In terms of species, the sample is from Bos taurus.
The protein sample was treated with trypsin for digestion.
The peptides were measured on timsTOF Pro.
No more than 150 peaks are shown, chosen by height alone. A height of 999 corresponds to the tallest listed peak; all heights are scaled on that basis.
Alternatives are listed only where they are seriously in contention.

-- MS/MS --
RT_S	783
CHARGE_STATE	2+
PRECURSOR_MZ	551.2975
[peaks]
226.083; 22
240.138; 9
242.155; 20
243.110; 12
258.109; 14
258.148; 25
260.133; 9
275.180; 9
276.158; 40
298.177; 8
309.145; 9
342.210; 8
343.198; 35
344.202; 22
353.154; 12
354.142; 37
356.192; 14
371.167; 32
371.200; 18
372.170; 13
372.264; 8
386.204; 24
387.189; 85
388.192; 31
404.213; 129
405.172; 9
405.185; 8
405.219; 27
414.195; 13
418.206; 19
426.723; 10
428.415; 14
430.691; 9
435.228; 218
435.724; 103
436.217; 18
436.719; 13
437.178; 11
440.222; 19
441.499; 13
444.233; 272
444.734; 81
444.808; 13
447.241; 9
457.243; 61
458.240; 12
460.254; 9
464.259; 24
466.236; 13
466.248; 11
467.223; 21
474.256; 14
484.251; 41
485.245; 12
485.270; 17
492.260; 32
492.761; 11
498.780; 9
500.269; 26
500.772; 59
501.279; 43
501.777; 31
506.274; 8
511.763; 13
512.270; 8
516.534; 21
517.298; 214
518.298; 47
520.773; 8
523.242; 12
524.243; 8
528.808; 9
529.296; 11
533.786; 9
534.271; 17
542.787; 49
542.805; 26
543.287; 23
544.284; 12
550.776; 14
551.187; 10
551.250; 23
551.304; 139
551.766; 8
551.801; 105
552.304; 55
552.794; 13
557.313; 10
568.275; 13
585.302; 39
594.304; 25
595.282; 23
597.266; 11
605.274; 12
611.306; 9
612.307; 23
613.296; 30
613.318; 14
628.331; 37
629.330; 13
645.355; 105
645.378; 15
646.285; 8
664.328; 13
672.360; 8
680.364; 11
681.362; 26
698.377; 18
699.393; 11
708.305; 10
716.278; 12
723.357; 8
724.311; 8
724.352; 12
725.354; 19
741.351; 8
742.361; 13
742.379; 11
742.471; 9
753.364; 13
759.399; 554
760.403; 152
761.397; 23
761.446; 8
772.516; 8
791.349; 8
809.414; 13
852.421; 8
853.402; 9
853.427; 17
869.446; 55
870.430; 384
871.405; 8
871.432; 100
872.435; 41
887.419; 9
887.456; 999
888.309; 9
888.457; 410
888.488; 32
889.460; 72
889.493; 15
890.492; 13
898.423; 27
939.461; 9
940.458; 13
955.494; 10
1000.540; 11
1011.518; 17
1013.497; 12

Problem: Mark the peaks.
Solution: 276.158 = y2 +EK | 404.213 = y3 +Q | 517.298 = y4 +L | 645.355 = y5 +Q | 759.399 = y6 +N | 887.456 = y7 +Q | 444.233 = y7^2+ | 1000.540 = y8 +I | 500.772 = y8^2+ | 343.198 = b3 +TIQ | 457.243 = b4 +N | 585.302 = b5 +Q | 698.377 = b6 +L | 955.494 = b8 +QE | 258.148 = y2-H2O | 386.204 = y3-H2O | 387.189 = y3-NH3 | 500.269 = y4-NH3 | 628.331 = y5-NH3 | 742.379 = y6-NH3 | 371.200 = y6-H2O^2+ | 869.446 = y7-H2O | 870.430 = y7-NH3 | 435.228 = y7-H2O^2+ | 435.724 = y7-NH3^2+ | 492.260 = y8-NH3^2+ | 440.222 = b4-NH3 | 568.275 = b5-NH3 | 680.364 = b6-H2O | 681.362 = b6-NH3 | 809.414 = b7-NH3 | 542.787 = p-NH3^2+ | 243.110 = internal QN | 258.109 = internal QE | 356.192 = internal IQN | 371.167 = internal QNQ | 484.251 = internal IQNQ | 372.170 = internal QNQ iso1 | 388.192 = y3-NH3 iso1 | 405.219 = y3 iso1 | 444.734 = y7^2+ iso1 | 492.761 = y8-NH3^2+ iso1 | 501.279 = y8^2+ iso1 | 501.777 = y8^2+ iso2 | 518.298 = y4 iso1 | 543.287 = p-NH3^2+ iso1 | 629.330 = y5-NH3 iso1 | 760.403 = y6 iso1 | 871.432 = y7-NH3 iso1 | 872.435 = y7-NH3 iso2 | 888.457 = y7 iso1 | 889.460 = y7 iso2

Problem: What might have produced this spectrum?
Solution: TIQNQLQEK
Confidence in the match: secure

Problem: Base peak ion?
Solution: The peak at m/z 887.456 is the ion y7, which here means the last 7 residues (QNQLQEK), charge 1+.

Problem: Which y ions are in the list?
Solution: y2, y3, y4, y5, y6, y7 and y8.